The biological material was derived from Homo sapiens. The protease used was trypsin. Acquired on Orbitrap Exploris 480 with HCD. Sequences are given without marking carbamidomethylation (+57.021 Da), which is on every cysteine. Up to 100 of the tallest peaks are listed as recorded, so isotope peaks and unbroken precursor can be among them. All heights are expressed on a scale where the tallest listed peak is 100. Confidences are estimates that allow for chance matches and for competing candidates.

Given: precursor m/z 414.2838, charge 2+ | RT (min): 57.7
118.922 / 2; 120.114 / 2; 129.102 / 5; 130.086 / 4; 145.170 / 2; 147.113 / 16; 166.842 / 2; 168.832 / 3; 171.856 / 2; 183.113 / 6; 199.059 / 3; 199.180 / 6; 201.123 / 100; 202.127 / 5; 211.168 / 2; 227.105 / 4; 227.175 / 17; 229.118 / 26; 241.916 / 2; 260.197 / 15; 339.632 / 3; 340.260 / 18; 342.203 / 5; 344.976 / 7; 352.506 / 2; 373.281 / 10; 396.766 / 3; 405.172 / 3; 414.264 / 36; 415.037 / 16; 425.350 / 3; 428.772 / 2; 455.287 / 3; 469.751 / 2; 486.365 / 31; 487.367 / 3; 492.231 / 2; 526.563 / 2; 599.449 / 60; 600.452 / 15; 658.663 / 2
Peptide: DLILLIK (0.95)
PTMs: none; Share of listed intensity explained: 75%; Observed mass: 826.553 Da; Residues whose order the peaks leave open: D1-L2
Peak annotations:
- 129.10: y1-H2O
- 130.09: y1-NH3
- 147.11: y1
- 199.18: int. LI-CO
- 201.12: a2
- 202.13: a2 iso1
- 227.18: int. LI
- 229.12: b2
- 260.20: y2
- 340.26: int. LIL
- 342.20: b3
- 373.28: y3
- 455.29: b4
- 486.37: y4
- 487.37: y4 iso1
- 599.45: y5
- 600.45: y5 iso1